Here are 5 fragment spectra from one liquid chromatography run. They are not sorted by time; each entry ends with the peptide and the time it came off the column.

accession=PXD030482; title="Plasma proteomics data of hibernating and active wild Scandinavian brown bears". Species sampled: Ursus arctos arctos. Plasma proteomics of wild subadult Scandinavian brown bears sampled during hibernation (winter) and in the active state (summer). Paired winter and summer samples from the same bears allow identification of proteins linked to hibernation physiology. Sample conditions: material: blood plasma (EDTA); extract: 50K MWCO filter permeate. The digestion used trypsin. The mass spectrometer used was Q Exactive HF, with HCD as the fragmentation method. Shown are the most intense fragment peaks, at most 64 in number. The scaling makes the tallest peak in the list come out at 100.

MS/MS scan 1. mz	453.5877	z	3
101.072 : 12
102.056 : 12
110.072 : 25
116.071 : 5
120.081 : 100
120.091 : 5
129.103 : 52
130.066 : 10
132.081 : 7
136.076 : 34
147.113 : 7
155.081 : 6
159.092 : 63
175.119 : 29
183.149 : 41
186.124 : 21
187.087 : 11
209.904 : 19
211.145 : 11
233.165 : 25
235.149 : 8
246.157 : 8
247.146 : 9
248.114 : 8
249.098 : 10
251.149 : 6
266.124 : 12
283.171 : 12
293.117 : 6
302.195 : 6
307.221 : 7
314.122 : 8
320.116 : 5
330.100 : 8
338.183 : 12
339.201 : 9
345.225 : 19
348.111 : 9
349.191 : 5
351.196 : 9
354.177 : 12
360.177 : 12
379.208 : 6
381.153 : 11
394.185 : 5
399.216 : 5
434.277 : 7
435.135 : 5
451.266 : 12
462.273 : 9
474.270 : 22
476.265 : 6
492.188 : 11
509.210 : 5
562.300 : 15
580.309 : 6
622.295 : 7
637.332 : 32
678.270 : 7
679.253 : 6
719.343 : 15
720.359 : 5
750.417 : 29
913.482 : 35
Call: FLGKYLYEVAR
Confidence: high, 99%
Other possibilities: none
Fragment assignments:
mz,ion
102.06,imm(E)
120.08,imm(F)
136.08,imm(Y)
175.12,y1
233.17,a2
246.16,y2
345.23,y3
349.19,internal GKY
462.27,internal LGKY
474.27,y4
637.33,y5
750.42,y6
913.48,y7
Eluted at 31.5 min

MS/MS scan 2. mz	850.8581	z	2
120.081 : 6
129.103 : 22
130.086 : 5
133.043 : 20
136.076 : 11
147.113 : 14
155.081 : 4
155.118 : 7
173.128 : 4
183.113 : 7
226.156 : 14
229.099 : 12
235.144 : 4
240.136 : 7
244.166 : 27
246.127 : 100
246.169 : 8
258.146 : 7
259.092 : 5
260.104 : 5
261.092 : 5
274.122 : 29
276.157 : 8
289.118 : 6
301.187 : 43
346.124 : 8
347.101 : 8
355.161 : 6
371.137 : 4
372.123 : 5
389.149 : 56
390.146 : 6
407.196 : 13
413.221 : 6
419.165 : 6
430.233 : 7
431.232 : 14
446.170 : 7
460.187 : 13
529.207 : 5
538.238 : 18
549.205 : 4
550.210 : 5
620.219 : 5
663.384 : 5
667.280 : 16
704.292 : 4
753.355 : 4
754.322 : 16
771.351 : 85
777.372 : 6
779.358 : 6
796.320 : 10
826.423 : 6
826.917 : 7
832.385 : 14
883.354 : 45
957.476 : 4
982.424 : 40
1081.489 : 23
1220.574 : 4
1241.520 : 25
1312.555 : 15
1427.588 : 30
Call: C(cam)LDAC(cam)VVSEEMMEK
Confidence: high, 99%
Other possibilities: none
Fragment assignments:
mz,ion
129.10,y1-18
130.09,y1-17
133.04,a1
147.11,y1
246.13,a2
258.15,y2-18
259.09,internal EE
261.09,internal EM
274.12,b2
276.16,y2
346.12,internal SEE
347.10,internal DAC(cam)
371.14,b3-18
389.15,b3
407.20,y3
446.17,internal DAC(cam)V
460.19,b4
538.24,y4
620.22,b5
667.28,y5
796.32,y6
883.35,y7
982.42,y8
1081.49,y9
1241.52,y10
1312.56,y11
1427.59,y12
Eluted at 30.6 min

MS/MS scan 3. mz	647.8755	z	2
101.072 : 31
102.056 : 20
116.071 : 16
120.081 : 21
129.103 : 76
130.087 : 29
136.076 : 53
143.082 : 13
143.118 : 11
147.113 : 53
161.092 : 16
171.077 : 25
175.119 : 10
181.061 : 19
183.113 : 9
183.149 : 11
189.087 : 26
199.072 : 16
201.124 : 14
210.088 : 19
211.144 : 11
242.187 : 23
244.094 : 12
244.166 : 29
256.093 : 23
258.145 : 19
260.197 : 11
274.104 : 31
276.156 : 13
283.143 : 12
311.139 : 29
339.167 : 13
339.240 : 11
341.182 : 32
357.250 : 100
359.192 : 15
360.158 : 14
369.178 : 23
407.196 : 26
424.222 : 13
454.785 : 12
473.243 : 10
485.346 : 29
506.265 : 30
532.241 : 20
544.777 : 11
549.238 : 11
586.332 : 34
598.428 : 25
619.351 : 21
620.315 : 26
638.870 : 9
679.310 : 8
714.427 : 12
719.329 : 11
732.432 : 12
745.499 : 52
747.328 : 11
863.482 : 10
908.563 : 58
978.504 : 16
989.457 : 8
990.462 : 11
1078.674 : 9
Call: ESGLYFLKPLK
Confidence: high, 99%
Other possibilities: none
Fragment assignments:
mz,ion
102.06,a1
120.08,imm(F)
129.10,y1-18
130.09,y1-17
136.08,imm(Y)
147.11,y1
183.15,internal PL-28
189.09,a2
199.07,b2-18
211.14,internal PL
242.19,y2-18
256.09,b3-18
258.15,internal SGL
260.20,y2
274.10,b3
283.14,internal YF-28
311.14,internal YF
339.24,y3-18
357.25,y3
369.18,b4-18
424.22,internal LYF
454.79,y7(2+)
485.35,y4
532.24,b5-18
598.43,y5
638.87,p-18(2+)
679.31,b6-18
745.50,y6
908.56,y7
1078.67,y9
Likely interfering peptide: STQDMLIVMEK (2+, m/z 647.82): y2 276.16, y3 407.20, y4 506.27, y5 619.35, y6 732.43, y8 978.50
Eluted at 30.9 min

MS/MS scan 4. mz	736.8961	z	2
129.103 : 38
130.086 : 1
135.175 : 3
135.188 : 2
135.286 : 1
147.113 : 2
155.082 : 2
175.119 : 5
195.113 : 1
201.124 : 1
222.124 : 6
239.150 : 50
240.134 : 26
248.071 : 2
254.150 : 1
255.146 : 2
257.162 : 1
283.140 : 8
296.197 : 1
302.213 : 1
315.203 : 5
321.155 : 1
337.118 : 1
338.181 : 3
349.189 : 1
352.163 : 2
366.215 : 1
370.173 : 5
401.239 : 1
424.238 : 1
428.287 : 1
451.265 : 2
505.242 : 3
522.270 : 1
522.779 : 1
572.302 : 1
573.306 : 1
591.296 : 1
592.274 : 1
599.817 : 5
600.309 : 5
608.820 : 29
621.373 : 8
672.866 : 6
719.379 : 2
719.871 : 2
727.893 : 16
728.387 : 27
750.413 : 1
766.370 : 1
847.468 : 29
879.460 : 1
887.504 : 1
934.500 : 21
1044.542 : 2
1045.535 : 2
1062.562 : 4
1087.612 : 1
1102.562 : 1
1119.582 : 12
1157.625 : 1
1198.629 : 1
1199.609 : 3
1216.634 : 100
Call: QKPGQSPEGLIYR
Confidence: high, 99%
Other possibilities: none
Fragment assignments:
mz,ion
155.08,internal PG
175.12,y1
239.15,b2-18
240.13,b2-17
257.16,b2
283.14,internal PGQ
321.16,y2-17
338.18,y2
370.17,internal PGQS
424.24,y7(2+)
451.27,y3
522.27,b5-17
522.78,y9-18(2+)
599.82,y11-18(2+)
600.31,y11-17(2+)
608.82,y11(2+)
621.37,y5
672.87,y12(2+)
727.89,p-18(2+)
728.39,p-17(2+)
750.41,y6
847.47,y7
934.50,y8
1044.54,y9-18
1045.54,y9-17
1062.56,y9
1102.56,y10-17
1119.58,y10
1198.63,y11-18
1199.61,y11-17
1216.63,y11
Eluted at 21.4 min

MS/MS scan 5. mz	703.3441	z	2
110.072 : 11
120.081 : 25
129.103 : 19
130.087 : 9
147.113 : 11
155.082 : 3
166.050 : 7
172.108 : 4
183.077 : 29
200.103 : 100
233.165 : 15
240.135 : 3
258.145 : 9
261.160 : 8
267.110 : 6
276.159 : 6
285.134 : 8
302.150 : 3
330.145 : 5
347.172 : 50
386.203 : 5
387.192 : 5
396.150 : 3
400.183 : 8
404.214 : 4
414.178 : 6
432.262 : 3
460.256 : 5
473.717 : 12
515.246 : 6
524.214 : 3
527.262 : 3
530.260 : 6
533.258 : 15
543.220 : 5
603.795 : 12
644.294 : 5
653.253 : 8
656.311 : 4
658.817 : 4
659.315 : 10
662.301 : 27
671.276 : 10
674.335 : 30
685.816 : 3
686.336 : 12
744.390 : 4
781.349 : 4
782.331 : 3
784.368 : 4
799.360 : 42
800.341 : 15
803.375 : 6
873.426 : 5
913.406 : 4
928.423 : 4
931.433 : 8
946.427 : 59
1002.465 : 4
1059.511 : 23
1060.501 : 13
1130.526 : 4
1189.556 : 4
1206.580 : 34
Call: AQFIFHEEQEK
Confidence: high, 99%
Other possibilities: none
Fragment assignments:
mz,ion
110.07,imm(H)
120.08,imm(F)
129.10,y1-18
130.09,y1-17
147.11,y1
172.11,a2
183.08,b2-17
200.10,b2
233.17,internal FI-28
258.15,y2-18
261.16,internal FI
267.11,internal HE
276.16,y2
285.13,internal FH
330.15,b3-17
347.17,b3
386.20,y3-18
387.19,y3-17
396.15,internal HEE
400.18,y6(2+)
404.21,y3
414.18,internal FHE
432.26,a4
460.26,b4
473.72,y7(2+)
515.25,y4-18
524.21,internal HEEQ
527.26,internal IFHE
530.26,y8(2+)
533.26,y4
543.22,internal FHEE
603.80,y9(2+)
644.29,y5-18
658.82,y10-18(2+)
659.32,y10-17(2+)
662.30,y5
744.39,b6
781.35,y6-18
782.33,y6-17
799.36,y6
873.43,b7
928.42,y7-18
946.43,y7
1002.47,b8
1059.51,y8
1130.53,b9
1189.56,y9-17
1206.58,y9
Eluted at 22.3 min